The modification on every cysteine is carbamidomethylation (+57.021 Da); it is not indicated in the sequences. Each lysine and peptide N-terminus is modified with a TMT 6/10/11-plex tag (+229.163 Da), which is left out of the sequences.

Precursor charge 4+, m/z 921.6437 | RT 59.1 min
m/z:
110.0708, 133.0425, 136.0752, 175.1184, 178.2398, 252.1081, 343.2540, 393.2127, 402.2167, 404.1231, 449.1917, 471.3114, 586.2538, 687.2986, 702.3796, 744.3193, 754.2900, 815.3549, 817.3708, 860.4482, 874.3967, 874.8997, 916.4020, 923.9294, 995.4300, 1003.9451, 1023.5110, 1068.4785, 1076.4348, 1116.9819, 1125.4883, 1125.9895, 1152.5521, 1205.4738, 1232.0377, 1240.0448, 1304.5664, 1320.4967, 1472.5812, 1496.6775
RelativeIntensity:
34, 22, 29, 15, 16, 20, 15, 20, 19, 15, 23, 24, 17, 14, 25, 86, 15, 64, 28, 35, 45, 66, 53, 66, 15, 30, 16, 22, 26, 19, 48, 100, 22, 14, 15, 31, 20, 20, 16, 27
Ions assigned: Imm-H = 110.0708; Imm-C(cam) = 133.0425; Imm-Y = 136.0752; y(1) = 175.1184; int HN = 252.1081; b(1) = 343.2540; int CQD = 404.1231; y(3) = 449.1917; b(2) = 471.3114; y(4) = 586.2538; y(5) = 687.2986; b(4) = 702.3796; y(6) = 744.3193; y(7) = 815.3549; b(12)++ = 817.3708; b(6) = 860.4482; b(13)++ = 874.3967; b(13)++ iso1 = 874.8997; y(8) = 916.4020; b(14)++ = 923.9294; b(15)-NH3++ = 995.4300; b(15)++ = 1003.9451; b(7) = 1023.5110; y(9) = 1076.4348; b(17)-NH3++ = 1116.9819; b(17)++ = 1125.4883; b(17)++ iso1 = 1125.9895; b(8) = 1152.5521; y(10) = 1205.4738; y(11) = 1320.4967; b(11) = 1496.6775
Potential peptides:
- IQCATGYEQSEHNVCQDIDECTAGTHNCR at M+1, probable, 85%
Chemical formula: C143[13C]4H229N46[15N]O56S4; Calculated monoisotopic mass: 3681.5504 Da; Order not shown by the fragments: C3-A4, T5-G6, Q9-E11, Q16-D17, N27-C28

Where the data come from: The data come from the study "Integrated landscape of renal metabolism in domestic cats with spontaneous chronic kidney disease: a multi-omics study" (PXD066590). In terms of species, the sample is from Felis catus. Experimental condition: material: kidney cortex. Digest: trypsin. Analysis was carried out on Orbitrap Fusion Lumos.